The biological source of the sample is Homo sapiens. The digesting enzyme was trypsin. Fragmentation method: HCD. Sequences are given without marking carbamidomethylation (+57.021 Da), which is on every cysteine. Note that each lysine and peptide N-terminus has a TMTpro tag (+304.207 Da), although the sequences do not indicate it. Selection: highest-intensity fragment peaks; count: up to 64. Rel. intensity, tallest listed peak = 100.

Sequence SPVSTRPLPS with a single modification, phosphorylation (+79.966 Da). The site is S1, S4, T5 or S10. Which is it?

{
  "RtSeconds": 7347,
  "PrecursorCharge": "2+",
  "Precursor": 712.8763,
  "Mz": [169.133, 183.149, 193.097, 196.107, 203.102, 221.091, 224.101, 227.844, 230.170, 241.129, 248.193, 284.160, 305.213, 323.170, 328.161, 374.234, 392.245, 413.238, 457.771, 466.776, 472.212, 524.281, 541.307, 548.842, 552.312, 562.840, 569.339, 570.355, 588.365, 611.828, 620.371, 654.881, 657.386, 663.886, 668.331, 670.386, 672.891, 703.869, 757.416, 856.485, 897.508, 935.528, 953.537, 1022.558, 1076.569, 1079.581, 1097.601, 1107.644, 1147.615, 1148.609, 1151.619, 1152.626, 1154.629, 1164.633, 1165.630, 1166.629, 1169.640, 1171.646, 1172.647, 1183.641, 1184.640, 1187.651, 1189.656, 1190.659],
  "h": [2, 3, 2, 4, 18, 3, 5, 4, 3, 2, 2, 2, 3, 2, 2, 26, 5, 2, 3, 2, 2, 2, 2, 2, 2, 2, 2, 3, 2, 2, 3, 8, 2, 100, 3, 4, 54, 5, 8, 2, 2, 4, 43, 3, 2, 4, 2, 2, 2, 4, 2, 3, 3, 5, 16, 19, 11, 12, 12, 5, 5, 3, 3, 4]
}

The modification resides on S1; written in full, S[+79.9663]PVSTRPLPS. The fragment evidence, b3 at 668.331, y7 at 757.416 and y9 at 953.537, agrees with S1 but not with S4. Modification at S1 explains y6 at 670.386, y7 at 757.416 and y9 at 953.537; modification at T5 does not. Checked against y2 at 203.102, y7 at 757.416 and y9 at 953.537: S1 fits, no fit for S10.

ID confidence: almost certain, 99%
Marked peaks: 203.10 is y2 | 284.16 is internal-PVS | 305.21 is intact tag | 413.24 is y4 | 457.77 is b6-H3PO4^2 | 472.21 is b1 | 541.31 is internal-PVSTR | 552.31 is y5-NH3 | 562.84 is b8-H3PO4^2 | 569.34 is y5 | 570.36 is b3-H3PO4 | 611.83 is b8^2 | 657.39 is b4-H3PO4 | 663.89 is prec-H3PO4^2 | 668.33 is b3 | 670.39 is y6 | 703.87 is prec-H2O^2 | 757.42 is y7 | 856.49 is y8 | 935.53 is y9-H2O | 953.54 is y9